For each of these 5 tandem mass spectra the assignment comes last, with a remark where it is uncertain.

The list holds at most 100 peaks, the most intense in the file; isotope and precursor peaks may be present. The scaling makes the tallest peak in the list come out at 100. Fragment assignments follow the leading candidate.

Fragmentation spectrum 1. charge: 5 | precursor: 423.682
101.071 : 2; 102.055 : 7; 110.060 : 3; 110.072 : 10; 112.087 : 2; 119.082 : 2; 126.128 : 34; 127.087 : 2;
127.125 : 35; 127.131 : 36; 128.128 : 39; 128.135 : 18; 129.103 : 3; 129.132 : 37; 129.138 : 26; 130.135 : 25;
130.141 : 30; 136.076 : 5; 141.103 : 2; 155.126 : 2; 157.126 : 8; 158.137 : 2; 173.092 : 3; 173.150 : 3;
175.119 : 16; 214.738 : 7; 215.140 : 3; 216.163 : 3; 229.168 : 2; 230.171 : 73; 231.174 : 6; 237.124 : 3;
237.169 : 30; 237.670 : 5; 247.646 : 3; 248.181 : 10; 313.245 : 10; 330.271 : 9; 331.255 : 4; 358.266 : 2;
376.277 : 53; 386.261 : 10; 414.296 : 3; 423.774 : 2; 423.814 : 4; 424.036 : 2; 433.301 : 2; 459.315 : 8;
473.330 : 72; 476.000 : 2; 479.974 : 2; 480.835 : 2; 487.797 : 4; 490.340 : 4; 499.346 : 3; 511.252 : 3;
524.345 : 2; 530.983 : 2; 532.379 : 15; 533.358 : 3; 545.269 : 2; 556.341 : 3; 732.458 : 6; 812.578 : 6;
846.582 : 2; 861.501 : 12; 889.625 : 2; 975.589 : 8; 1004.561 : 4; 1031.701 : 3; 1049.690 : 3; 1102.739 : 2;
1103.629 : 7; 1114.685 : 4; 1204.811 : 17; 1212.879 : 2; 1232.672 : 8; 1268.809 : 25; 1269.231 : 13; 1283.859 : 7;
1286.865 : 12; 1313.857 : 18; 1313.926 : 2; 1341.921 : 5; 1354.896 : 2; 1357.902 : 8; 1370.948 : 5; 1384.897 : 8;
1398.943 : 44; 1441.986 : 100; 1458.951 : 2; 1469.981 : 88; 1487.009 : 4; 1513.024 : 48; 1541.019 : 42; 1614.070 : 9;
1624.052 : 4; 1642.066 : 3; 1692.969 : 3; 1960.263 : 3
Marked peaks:
ion	m/z
reporter	126.13
reporter	127.13
reporter	127.13
reporter	128.13
reporter	128.14
reporter	129.13
reporter	129.14
reporter	130.14
reporter	130.14
whole tag	230.17
whole tag isotope	231.17
y2^2+	237.17
y2^2+ isotope	237.67
a1	330.27
y1-18	358.27
y1	376.28
b5^3+	414.30
y2	473.33
b3	812.58
a6	1313.93
b6	1341.92
a7	1370.95
b7	1398.94
a8	1441.99
b8	1469.98
a9	1513.02
b9	1541.02
a10	1614.07
b10-18	1624.05
b10	1642.07
Sequence: K[TMT6plex]PK[TMT6plex]K[TMT6plex]ATGAATPK[TMT6plex]
How sure: favoured, 70%
Next best: [TMT6plex]-KPK[TMT6plex]K[TMT6plex]ATGAATPK[TMT6plex] (outside chance, 15%)
Protein's organism: Homo sapiens

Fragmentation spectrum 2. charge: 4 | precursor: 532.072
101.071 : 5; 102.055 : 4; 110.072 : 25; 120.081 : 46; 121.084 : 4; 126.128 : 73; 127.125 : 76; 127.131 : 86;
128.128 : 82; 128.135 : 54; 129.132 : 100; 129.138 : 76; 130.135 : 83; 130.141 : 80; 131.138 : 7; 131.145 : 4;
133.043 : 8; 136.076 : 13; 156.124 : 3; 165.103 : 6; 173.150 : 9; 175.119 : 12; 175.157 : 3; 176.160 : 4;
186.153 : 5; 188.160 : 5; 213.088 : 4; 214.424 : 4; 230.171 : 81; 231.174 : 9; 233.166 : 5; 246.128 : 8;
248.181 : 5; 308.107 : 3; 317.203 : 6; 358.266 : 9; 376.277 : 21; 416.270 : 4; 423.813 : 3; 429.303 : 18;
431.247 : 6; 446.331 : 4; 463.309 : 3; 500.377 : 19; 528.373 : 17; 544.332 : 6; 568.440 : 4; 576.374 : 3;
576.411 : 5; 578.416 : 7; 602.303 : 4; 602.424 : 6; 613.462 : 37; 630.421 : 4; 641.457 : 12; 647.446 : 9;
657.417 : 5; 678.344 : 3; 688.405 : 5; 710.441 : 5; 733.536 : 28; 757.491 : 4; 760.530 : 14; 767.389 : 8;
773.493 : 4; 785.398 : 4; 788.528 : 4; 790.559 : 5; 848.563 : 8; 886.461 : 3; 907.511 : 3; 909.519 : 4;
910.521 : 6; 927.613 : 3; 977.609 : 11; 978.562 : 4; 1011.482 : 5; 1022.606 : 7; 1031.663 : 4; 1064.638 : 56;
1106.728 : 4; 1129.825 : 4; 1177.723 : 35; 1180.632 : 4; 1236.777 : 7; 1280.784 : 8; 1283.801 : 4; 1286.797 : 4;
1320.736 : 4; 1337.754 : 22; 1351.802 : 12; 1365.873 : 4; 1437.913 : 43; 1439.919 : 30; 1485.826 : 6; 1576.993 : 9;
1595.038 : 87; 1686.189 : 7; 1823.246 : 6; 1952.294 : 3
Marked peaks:
ion	m/z
Imm-E	102.06
Imm-F	120.08
Imm-F isotope	121.08
reporter	126.13
reporter	127.13
reporter	127.13
reporter	128.13
reporter	128.14
reporter	129.13
reporter	129.14
reporter	130.14
reporter	130.14
reporter	131.14
reporter	131.15
Imm-C(cam)	133.04
whole tag	230.17
whole tag isotope	231.17
b1	358.27
y1	376.28
y3-17^2+	416.27
b2	429.30
a3	500.38
b3	528.37
a4	613.46
b4	641.46
y2	733.54
a5	760.53
b5	788.53
y3	848.56
y4	977.61
y5	1064.64
y6	1177.72
y7-17	1320.74
y7	1337.75
Sequence: [TMT6plex]-KAVLFC[Carbamidomethyl]LSEDK[TMT6plex]K[TMT6plex]
How sure: favoured, 75%
Next best: K[TMT6plex]AVLFC[Carbamidomethyl]LSEDK[TMT6plex]K[TMT6plex] (outside chance, 25%)
Protein's organism: Homo sapiens

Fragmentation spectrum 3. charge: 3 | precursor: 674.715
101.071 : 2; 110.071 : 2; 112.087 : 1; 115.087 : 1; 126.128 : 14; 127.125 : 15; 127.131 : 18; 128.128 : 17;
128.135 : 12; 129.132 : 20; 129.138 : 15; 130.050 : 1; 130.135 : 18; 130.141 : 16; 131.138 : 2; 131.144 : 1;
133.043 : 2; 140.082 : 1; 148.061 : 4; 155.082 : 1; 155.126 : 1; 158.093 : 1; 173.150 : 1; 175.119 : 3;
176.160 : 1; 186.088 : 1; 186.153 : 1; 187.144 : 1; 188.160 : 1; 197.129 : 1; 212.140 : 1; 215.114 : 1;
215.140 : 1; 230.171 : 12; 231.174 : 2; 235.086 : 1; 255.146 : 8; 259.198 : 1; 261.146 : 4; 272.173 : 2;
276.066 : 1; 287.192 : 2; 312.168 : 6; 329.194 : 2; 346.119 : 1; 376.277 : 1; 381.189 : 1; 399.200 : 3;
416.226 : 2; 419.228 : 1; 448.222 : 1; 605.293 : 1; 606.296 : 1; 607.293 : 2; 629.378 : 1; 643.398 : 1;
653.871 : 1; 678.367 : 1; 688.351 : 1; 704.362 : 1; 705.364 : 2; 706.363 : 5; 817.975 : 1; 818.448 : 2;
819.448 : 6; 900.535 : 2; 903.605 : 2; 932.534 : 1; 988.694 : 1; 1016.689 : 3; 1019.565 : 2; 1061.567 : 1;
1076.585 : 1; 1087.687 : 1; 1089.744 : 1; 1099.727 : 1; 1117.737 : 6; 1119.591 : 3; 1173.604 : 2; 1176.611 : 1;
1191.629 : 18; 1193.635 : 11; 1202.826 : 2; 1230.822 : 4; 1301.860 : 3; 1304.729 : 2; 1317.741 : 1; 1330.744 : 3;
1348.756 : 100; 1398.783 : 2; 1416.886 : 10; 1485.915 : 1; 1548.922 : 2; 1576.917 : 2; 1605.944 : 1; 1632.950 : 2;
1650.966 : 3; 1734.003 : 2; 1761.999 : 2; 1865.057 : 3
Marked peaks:
ion	m/z
Imm-Q	101.07
reporter	126.13
reporter	127.13
reporter	127.13
reporter	128.13
reporter	128.14
reporter	129.13
reporter	129.14
y1-18	130.05
reporter	130.14
reporter	130.14
reporter	131.14
reporter	131.14
Imm-C(cam)	133.04
y1	148.06
whole tag	230.17
whole tag isotope	231.17
y2	261.15
b4	903.61
a5	988.69
b5	1016.69
a6	1089.74
b6-18	1099.73
b6	1117.74
a7	1202.83
b7	1230.82
b8	1301.86
b9	1416.89
a10	1548.92
b10	1576.92
a12	1734.00
b12	1762.00
Sequence: TSK[TMT6plex]K[TMT6plex]ITIADC[Carbamidomethyl]GQLE
How sure: probable, 90%
Modified residues: a TMT 6/10/11-plex tag on K3, a TMT 6/10/11-plex tag on K4 and carbamidomethylation on C10; Bond coverage: 9 of 13; Protein's organism: Homo sapiens; Order taken from the database: T1-K4, G11-Q12

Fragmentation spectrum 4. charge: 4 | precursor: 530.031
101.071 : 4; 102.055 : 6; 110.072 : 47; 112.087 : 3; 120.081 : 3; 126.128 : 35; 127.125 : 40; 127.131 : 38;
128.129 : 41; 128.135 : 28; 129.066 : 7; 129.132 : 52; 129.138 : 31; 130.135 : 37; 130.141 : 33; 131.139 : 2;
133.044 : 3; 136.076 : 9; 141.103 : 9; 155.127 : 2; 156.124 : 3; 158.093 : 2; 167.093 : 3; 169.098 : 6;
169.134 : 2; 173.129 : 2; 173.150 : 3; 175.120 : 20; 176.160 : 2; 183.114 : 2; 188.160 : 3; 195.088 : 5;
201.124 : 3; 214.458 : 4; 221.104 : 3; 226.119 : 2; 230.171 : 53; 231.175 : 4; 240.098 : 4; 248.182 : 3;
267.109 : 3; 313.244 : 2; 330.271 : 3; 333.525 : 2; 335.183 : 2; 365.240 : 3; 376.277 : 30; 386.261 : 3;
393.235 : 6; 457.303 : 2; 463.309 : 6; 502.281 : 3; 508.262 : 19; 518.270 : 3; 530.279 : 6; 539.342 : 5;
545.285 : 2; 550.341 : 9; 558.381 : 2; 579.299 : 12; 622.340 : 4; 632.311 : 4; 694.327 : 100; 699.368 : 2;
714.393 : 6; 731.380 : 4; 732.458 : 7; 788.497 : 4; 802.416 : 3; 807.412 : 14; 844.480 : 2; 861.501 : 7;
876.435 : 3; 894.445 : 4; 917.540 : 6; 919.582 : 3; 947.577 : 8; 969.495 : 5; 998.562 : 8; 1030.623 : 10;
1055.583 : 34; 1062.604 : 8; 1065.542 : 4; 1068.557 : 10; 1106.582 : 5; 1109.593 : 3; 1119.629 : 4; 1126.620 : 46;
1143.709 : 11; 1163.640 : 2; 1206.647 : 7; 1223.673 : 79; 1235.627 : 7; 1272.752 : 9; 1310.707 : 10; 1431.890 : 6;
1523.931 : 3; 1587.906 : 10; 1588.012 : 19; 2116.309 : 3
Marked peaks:
ion	m/z
internal-AG-28	101.07
Imm-E	102.06
Imm-H	110.07
Imm-R-17	112.09
reporter	126.13
reporter	127.13
reporter	127.13
reporter	128.13
reporter	128.14
internal-AG	129.07
reporter	129.13
reporter	129.14
reporter	130.14
reporter	130.14
reporter	131.14
Imm-Y	136.08
internal-PA-28	141.10
y1-17	158.09
internal-GH-28	167.09
internal-PA	169.10
internal-LS-28	173.13
y1	175.12
internal-LS-18	183.11
internal-GH	195.09
internal-LS	201.12
internal-PAG	226.12
whole tag	230.17
whole tag isotope	231.18
internal-HE	267.11
y6^3+	333.53
a1	365.24
b1	393.24
b2	508.26
b3	579.30
b4	694.33
y4	732.46
b5	807.41
y5-17	844.48
y5	861.50
b6-18	876.44
b6	894.45
y6	998.56
y7	1055.58
y8-17	1109.59
y8	1126.62
y9-17	1206.65
y9	1223.67
y10	1310.71
Sequence: [TMT6plex]-YDADLSPAGHEEAK[TMT6plex]R
How sure: secure, 99%
Modified residues: a TMT 6/10/11-plex tag on the N-terminus and a TMT 6/10/11-plex tag on K14; Bond coverage: 12 of 14; Termini: one end was not made by the enzyme; Order taken from the database: E12-K14

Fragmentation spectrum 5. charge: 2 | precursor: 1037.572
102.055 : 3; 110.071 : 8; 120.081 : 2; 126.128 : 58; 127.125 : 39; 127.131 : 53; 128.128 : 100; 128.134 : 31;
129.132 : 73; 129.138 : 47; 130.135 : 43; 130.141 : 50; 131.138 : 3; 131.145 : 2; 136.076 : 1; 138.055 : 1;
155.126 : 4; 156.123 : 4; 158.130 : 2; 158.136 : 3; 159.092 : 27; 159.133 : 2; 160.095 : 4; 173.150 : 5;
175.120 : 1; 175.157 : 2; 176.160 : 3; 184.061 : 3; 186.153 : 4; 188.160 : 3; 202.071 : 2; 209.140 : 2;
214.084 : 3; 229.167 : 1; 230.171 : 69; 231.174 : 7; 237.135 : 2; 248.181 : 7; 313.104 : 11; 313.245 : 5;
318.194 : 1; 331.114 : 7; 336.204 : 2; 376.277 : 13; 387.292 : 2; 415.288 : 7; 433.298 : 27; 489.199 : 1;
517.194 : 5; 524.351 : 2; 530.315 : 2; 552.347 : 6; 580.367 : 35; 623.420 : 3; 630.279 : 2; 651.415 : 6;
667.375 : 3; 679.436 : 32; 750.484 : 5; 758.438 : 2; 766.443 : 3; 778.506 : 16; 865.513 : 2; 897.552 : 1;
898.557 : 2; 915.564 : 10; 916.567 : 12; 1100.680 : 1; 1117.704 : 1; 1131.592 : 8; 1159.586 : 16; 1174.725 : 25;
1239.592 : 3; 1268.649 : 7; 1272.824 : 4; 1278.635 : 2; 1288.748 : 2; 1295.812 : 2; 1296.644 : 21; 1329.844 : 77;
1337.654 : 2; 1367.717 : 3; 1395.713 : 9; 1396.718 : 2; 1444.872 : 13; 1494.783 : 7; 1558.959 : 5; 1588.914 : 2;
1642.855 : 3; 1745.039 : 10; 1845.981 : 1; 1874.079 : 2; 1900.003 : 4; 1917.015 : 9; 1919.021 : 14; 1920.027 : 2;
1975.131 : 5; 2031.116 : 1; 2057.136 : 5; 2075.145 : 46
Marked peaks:
ion	m/z
Imm-E	102.06
Imm-H	110.07
Imm-F	120.08
reporter	126.13
reporter	127.13
reporter	127.13
reporter	128.13
reporter	128.13
reporter	129.13
reporter	129.14
reporter	130.14
reporter	130.14
reporter	131.14
reporter	131.15
Imm-W	159.09
Imm-W isotope	160.10
whole tag	230.17
whole tag isotope	231.17
internal-HVV	336.20
y1	376.28
y2-18	415.29
y2	433.30
y3	580.37
y4	679.44
y5	778.51
y6	915.56
y6 isotope	916.57
a7	1131.59
b7	1159.59
a8	1268.65
b8-18	1278.64
b8	1296.64
a9	1367.72
b9	1395.71
b9 isotope	1396.72
b10	1494.78
Sequence: [TMT6plex]-TEWLDGK[Succinyl]HVVFGK[TMT6plex]
How sure: favoured, 80%

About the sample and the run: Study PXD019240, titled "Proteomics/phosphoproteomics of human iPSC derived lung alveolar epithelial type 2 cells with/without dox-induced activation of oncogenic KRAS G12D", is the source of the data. Species sampled: Homo sapiens. Proteins were cut into peptides with trypsin. The mass spectrometer was Q Exactive HF-X. Note that fragments of known charge are reported as if singly charged.